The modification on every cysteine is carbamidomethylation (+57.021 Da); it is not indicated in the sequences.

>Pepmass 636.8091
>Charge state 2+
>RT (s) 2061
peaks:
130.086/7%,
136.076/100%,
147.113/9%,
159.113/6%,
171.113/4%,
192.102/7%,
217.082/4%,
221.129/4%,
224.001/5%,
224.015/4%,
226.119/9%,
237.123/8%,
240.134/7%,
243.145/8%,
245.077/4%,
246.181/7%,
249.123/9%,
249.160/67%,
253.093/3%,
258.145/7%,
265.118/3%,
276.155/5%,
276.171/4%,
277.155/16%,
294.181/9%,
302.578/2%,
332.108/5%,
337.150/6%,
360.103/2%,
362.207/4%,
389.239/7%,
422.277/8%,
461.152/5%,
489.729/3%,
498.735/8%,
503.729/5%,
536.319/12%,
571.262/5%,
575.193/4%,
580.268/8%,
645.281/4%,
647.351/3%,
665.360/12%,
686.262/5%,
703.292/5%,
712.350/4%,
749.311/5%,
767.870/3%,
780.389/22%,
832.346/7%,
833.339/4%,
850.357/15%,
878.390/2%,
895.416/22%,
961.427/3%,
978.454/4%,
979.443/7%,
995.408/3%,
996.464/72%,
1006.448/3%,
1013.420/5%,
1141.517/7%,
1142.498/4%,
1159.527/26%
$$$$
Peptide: IYTDDENKFK
ID confidence: firm
Formula: C57H85N13O20
Theoretical neutral mass: 1271.6034 Da
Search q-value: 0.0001
Residues whose order the peaks leave open: none
Identified fragments: 147.113 (y1); 294.181 (y2); 422.277 (y3); 536.319 (y4); 665.360 (y5); 780.389 (y6); 895.416 (y7); 996.464 (y8); 498.735 (y8++); 1159.527 (y9); 580.268 (y9++); 277.155 (b2); 979.443 (b8); 130.086 (y1-NH3); 276.171 (y2-H2O); 647.351 (y5-H2O); 878.390 (y7-NH3); 978.454 (y8-H2O); 489.729 (y8-H2O++); 1141.517 (y9-H2O); 1142.498 (y9-NH3); 571.262 (y9-H2O++); 833.339 (b7-H2O); 961.427 (b8-H2O); 249.160 (a2); 217.082 (internal TD); 237.123 (internal YT-CO); 243.145 (internal NK); 245.077 (internal DE); 265.118 (internal YT); 332.108 (internal TDD); 360.103 (internal DDE); 461.152 (internal TDDE); 136.076 (immonium Y)

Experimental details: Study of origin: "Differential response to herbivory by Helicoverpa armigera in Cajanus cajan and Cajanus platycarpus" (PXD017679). The biological source of the sample is Cajanus cajan. The protease here was trypsin. Instrument: Q Exactive HF.